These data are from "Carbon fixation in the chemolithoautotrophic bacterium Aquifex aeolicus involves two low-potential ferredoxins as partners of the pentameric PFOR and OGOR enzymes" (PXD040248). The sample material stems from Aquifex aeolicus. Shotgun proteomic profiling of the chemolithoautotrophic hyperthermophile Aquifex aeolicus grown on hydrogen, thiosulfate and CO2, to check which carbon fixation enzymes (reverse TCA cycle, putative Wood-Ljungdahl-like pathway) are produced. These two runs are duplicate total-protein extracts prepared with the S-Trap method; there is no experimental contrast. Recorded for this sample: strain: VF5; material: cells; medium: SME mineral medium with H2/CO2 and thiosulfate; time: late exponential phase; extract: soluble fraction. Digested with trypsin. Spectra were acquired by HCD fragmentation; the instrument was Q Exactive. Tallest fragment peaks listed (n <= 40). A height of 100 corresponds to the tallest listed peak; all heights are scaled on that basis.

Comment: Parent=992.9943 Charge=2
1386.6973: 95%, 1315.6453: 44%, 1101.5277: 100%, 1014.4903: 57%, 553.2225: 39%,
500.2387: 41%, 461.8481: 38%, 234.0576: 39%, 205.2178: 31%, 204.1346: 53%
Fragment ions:
y2 +GK 204.1346
y9 1014.4903
y10 +S 1101.5277
y12 +TI 1315.6453
y13 +A 1386.6973
b4 500.2387
Top hit: EIEQVATISANND[Carbamidomethyl]PEIGK
Probability correct: 20%
Alternatives: EIEQVATISANNDPE[Carbamidomethyl]IGK (15%); none of these (65%)
The site of the modification is ambiguous.
Precursor neutral mass: 1983.974 Da